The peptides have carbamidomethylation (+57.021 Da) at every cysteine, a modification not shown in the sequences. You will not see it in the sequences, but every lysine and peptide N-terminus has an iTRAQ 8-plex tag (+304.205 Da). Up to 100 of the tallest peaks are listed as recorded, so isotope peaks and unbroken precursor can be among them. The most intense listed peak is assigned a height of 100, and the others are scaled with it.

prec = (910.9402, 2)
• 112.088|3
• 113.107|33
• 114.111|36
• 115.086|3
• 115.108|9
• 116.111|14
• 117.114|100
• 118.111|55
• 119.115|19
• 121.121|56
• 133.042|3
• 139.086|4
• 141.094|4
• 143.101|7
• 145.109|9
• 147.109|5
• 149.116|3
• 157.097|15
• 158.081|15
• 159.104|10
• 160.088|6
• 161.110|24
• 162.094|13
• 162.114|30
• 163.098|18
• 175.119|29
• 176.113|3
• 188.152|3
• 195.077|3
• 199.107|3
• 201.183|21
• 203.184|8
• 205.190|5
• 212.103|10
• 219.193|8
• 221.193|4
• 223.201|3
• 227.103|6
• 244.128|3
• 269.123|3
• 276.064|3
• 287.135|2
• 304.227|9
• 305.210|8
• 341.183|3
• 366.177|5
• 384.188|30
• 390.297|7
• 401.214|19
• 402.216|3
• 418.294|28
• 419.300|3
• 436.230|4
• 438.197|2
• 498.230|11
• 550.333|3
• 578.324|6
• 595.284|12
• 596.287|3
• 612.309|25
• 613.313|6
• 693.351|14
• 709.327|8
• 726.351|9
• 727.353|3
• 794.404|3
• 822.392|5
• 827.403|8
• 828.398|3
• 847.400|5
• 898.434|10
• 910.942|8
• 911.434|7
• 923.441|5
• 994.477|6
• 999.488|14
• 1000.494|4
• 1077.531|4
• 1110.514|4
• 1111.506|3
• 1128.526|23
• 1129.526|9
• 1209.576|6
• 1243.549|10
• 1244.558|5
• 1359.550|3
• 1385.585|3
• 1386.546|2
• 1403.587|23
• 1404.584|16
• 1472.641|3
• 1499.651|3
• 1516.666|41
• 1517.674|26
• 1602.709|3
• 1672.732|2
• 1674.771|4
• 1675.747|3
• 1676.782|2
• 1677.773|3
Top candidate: LCDETATNPNPER (0.99)
PTMs: only the fixed ones
Chemical formula: C67[13C]7H121N22[15N]O28S
Precursor error: -1.0 ppm
Cleavages seen: 10 of 12
Ions assigned: imm. R-NH3 112.09; tag reporter 113.11; tag reporter 114.11; tag reporter 115.11; tag reporter 116.11; tag reporter 117.11; tag reporter 118.11; tag reporter 119.12; tag reporter 121.12; imm. C(cam) 133.04; y1 175.12; internal-PE-CO 199.11; internal-NP 212.10; internal-PE 227.10; internal-CD 276.06; y2-NH3 287.14; cleaved tag 305.21; y3-NH3 384.19; a1 390.30; y3 401.21; y3 M+1 402.22; b1 418.29; b1 M+1 419.30; internal-PNPE 438.20; y4-NH3 498.23; a2 550.33; b2 578.32; y5-NH3 595.28; y5-NH3 M+1 596.29; y5 612.31; y5 M+1 613.31; b3 693.35; y6-NH3 709.33; y6 726.35; y6 M+1 727.35; a4 794.40; b4 822.39; y7 827.40; y8 898.43; precursor²⁺ 910.94; b5 923.44; b6 994.48; y9 999.49; y9 M+1 1000.49; b7-H2O 1077.53; y10-H2O 1110.51; y10 1128.53; y10 M+1 1129.53; b8 1209.58; y11 1243.55; y11 M+1 1244.56; y12-H2O 1385.59; y12-NH3 1386.55; y12 1403.59; y12 M+1 1404.58

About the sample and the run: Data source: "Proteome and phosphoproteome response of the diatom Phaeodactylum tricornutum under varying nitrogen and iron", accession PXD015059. The sample was taken from Phaeodactylum tricornutum. Conditions of this sample: material: cells. Enzyme: trypsin. Acquired on LTQ Orbitrap Velos.